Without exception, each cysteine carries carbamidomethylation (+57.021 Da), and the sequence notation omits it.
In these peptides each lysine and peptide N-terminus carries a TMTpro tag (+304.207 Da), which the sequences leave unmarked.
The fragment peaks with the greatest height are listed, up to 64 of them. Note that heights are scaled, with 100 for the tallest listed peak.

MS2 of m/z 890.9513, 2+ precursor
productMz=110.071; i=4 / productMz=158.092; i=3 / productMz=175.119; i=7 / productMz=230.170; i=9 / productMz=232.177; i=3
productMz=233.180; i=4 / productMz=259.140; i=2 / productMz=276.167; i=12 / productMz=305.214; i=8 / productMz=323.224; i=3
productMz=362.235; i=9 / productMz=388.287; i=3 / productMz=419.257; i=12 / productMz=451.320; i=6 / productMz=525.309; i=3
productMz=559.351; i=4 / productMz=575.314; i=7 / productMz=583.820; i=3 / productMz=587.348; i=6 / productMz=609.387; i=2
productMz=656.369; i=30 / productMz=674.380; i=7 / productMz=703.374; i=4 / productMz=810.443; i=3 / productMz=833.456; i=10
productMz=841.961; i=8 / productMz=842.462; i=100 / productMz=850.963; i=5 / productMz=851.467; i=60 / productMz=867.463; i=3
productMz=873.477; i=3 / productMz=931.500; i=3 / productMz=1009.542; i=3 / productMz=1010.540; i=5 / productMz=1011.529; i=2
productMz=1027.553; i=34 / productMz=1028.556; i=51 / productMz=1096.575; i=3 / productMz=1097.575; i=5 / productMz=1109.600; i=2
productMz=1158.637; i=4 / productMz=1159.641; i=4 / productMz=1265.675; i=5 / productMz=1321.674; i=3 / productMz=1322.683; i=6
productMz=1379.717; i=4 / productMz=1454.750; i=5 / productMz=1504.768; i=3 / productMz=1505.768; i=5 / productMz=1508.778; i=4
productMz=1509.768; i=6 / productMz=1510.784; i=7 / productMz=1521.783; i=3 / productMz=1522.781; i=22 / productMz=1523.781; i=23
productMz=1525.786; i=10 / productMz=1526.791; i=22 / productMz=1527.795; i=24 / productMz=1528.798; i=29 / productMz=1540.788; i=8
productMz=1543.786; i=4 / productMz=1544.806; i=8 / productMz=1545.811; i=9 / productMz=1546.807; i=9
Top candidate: GGPAS(ph)PGGLQGLETR (very strong, 99%)
Formula: C66[13C]7H123N20[15N]2O27P; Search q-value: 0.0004; From protein: Holliday junction recognition protein (HJURP, Q8NCD3); Precursor neutral mass: 1779.888 Da; Residues whose order the peaks leave open: P3-A4, P6-G7, G8-L9, G11-E13
Identified fragments:
productMz=110.071; i=4; label=n/a / productMz=158.092; i=3; label=y(1)-NH3 / productMz=175.119; i=7; label=y(1) / productMz=230.170; i=9; label=n/a / productMz=232.177; i=3; label=n/a
productMz=233.180; i=4; label=n/a / productMz=259.140; i=2; label=y(2)-NH3 / productMz=276.167; i=12; label=y(2) / productMz=305.214; i=8; label=cleaved tag / productMz=323.224; i=3; label=n/a
productMz=362.235; i=9; label=b(1) / productMz=388.287; i=3; label=n/a / productMz=419.257; i=12; label=b(2) / productMz=451.320; i=6; label=n/a / productMz=525.309; i=3; label=n/a
productMz=559.351; i=4; label=a(4) / productMz=575.314; i=7; label=y(5) / productMz=583.820; i=3; label=n/a / productMz=587.348; i=6; label=b(4) / productMz=609.387; i=2; label=n/a
productMz=656.369; i=30; label=b(5)-H3PO4 / productMz=674.380; i=7; label=n/a / productMz=703.374; i=4; label=y(6) / productMz=810.443; i=3; label=b(7)-H3PO4 / productMz=833.456; i=10; label=n/a
productMz=841.961; i=8; label=prec-H3PO4^2 / productMz=842.462; i=100; label=n/a / productMz=850.963; i=5; label=n/a / productMz=851.467; i=60; label=n/a / productMz=867.463; i=3; label=b(8)-H3PO4
productMz=873.477; i=3; label=y(8) / productMz=931.500; i=3; label=n/a / productMz=1009.542; i=3; label=y(10)-H2O / productMz=1010.540; i=5; label=n/a / productMz=1011.529; i=2; label=n/a
productMz=1027.553; i=34; label=y(10) / productMz=1028.556; i=51; label=n/a / productMz=1096.575; i=3; label=y(11)-H3PO4 / productMz=1097.575; i=5; label=n/a / productMz=1109.600; i=2; label=n/a
productMz=1158.637; i=4; label=n/a / productMz=1159.641; i=4; label=n/a / productMz=1265.675; i=5; label=n/a / productMz=1321.674; i=3; label=y(14)-H3PO4 / productMz=1322.683; i=6; label=n/a
productMz=1379.717; i=4; label=n/a / productMz=1454.750; i=5; label=n/a / productMz=1504.768; i=3; label=n/a / productMz=1505.768; i=5; label=n/a / productMz=1508.778; i=4; label=n/a
productMz=1509.768; i=6; label=n/a / productMz=1510.784; i=7; label=n/a / productMz=1521.783; i=3; label=n/a / productMz=1522.781; i=22; label=n/a / productMz=1523.781; i=23; label=n/a
productMz=1525.786; i=10; label=n/a / productMz=1526.791; i=22; label=n/a / productMz=1527.795; i=24; label=n/a / productMz=1528.798; i=29; label=n/a / productMz=1540.788; i=8; label=n/a
productMz=1543.786; i=4; label=n/a / productMz=1544.806; i=8; label=n/a / productMz=1545.811; i=9; label=n/a / productMz=1546.807; i=9; label=n/a

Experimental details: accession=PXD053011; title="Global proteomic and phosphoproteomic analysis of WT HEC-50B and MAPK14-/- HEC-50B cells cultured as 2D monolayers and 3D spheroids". Derived from Homo sapiens. The sample: strain: HEC-50B; material: cells; time: 12 days culture; extract: phosphopeptides (Fe-NTA enrichment); mixed conditions: wild type and MAPK14 knockout, 2D monolayer and 3D spheroid; fraction: 2. Peptides were generated by digestion with trypsin. Instrument = Orbitrap Exploris 480; fragmentation = HCD.